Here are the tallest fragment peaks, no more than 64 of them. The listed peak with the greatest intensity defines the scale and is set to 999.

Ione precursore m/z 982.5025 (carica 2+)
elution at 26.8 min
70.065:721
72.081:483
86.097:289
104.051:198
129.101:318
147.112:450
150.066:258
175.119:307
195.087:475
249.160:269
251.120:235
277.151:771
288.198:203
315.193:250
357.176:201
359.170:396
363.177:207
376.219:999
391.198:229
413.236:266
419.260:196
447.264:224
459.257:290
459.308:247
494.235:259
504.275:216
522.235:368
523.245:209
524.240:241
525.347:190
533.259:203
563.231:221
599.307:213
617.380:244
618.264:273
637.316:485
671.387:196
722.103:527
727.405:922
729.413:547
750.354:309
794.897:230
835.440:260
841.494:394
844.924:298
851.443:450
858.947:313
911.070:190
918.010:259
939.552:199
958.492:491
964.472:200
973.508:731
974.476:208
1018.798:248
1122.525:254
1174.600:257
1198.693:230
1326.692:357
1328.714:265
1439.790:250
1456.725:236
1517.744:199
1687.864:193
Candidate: YLVAVDESVHTLEDFVK [confident, 99%]
Modifications: none | Molecular formula: C90H138N20O29 | Calculated mass: 1962.9939 Da | Mass error: -1.7 ppm | Cleavages seen: 8 of 16 | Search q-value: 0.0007 | From protein: Adenylate kinase 7 (AK7, A0A5F5PQX6) | Protein positions: 272-288 | Taxon: Equus caballus | Measured neutral mass: 1962.990 Da | Residues whose order the peaks leave open: Y1-L2, V5-E7, S8-H10, T11-L12, D14-V16
Interpreted peaks: 376.219: b3, 277.151: b2, 973.508: precursor-H2O++, 958.492: b9-H2O, 637.316: y5, 72.081: imm V, 851.443: y7, 147.112: y1, 129.101: y1-H2O, 86.097: imm L/I, 249.160: a2, 835.440: y15-H2O++, 1174.600: y10, 1456.725: b13, 794.897: y14++, 447.264: b4, 1517.744: y13, 419.260: a4, 1687.864: y15

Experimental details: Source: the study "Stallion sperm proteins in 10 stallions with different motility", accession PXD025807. Species: Equus caballus. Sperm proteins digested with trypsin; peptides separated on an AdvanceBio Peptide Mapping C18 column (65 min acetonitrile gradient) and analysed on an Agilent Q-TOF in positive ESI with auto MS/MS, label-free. Experimental condition: material: spermatozoa; method: reversed-phase UHPLC, positive ESI, Q-TOF, auto MS/MS, label-free. Digestion: trypsin. The technique used to fragment the peptides was CID.